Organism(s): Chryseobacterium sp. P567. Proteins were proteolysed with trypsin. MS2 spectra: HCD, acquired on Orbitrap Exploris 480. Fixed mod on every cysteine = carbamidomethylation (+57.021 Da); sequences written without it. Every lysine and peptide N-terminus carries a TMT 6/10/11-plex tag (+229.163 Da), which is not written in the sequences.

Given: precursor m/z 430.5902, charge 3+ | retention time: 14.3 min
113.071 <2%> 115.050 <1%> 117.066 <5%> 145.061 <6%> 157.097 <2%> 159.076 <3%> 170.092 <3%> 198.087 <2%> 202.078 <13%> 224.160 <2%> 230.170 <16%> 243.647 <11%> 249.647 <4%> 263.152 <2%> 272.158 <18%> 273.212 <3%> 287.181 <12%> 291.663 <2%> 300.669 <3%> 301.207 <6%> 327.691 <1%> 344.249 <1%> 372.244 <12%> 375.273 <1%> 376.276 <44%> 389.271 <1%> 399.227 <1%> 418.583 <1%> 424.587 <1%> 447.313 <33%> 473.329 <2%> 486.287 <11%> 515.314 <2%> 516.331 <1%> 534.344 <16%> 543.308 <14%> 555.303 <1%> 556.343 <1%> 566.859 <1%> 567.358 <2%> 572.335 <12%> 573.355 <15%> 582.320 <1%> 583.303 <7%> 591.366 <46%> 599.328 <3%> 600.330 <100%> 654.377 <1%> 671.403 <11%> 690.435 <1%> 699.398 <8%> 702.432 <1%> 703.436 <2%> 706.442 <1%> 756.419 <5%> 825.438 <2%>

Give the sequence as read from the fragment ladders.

A neutral mass of 1288.749 Da follows from the precursor at m/z 430.5902 with charge 3+.

For the y series, read from the C-terminus and start from water plus a proton (19.018):
y1 376.276: +357.258 = K(+229.16)
y2 447.313: +71.037 = A
y3 534.344: +87.031 = S
y4 591.366: +57.022 = G
y5 690.435: +99.069 = V
Delta (MH+ - last y): 599.32 = an open gap

b ladder from the N-terminus, baseline proton = 1.007:
b1 301.207: +300.200 = A with the terminal +229.16
b2 372.244: +71.037 = A
b3 486.287: +114.043 = N
b4 543.308: +57.021 = G
b5 600.330: +57.022 = G
b6 699.398: +99.068 = V
b7 756.419: +57.021 = G
Spacing between the final b ion and MH+ minus water: 515.33 = an open gap

The peptide comes out as AANGGVGSAK, calculated mass 1288.750 Da.

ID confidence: 99%
Annotated peaks: y1 +K (376.276), y2 +A (447.313), y2++ (224.160), y3 +S (534.344), y4 +G (591.366), y5 +V (690.435), b1 +A (301.207), b2 +A (372.244), b3 +N (486.287), b4 +G (543.308), b5 +G (600.330), b6 +V (699.398), b7 +G (756.419), y3-H2O (516.331), y4-H2O (573.355), y4-H2O++ (287.181), b5-H2O (582.320), b5-NH3 (583.303), b8-H2O (825.438), a1 (273.212), a2 (344.249), a4 (515.314), a5 (572.335), a6 (671.403), precursor-H2O+++ (424.587), internal GG (115.050), internal GS-CO (117.066), internal GS (145.061), internal GV (157.097), internal SA (159.076), whole tag (230.170)